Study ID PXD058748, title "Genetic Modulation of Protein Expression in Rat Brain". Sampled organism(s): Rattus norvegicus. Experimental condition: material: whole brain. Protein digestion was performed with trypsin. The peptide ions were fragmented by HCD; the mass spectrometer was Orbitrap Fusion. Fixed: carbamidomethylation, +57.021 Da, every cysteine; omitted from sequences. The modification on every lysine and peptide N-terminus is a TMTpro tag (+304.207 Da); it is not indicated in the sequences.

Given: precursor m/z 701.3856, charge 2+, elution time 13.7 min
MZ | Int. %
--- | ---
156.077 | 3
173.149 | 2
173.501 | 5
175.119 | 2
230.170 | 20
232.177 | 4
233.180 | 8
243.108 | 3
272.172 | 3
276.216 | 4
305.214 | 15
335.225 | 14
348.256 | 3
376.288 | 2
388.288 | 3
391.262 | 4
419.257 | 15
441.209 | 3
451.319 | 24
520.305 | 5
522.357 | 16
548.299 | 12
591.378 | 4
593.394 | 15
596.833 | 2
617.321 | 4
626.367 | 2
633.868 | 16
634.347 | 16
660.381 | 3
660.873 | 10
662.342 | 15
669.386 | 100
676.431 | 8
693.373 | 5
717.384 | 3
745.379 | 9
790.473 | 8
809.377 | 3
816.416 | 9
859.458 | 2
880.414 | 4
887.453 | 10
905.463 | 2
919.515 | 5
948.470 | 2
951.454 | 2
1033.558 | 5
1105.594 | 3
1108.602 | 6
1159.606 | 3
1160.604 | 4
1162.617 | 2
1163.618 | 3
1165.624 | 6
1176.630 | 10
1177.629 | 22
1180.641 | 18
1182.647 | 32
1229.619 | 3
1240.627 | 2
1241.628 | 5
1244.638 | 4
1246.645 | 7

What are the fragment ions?
y_1 +K at 451.319, y_2 +A at 522.357, y_3 +A at 593.394, b_1 +N at 419.257, b_2 +E at 548.299, b_3 +N at 662.342, b_4 +M(ox) at 809.377, b_5 +A at 880.414, b_6 +A at 951.454, y_4-CH4SO at 676.431, y_5-CH4SO at 790.473, y_6-CH4SO at 919.515, b_4-CH4SO at 745.379, b_5-CH4SO at 816.416, b_6-CH4SO at 887.453, a_1 at 391.262, a_2 at 520.305, a_3 at 634.347, prec-CH4SO^2+ at 669.386, cleaved tag at 305.214

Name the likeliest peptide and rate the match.
NENM(ox)AAK
Certainty: near certain
Could also be: none found

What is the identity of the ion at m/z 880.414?
For m/z 880.414, the assignment is b_5: the first 5 residues (NENMA), charge 1+.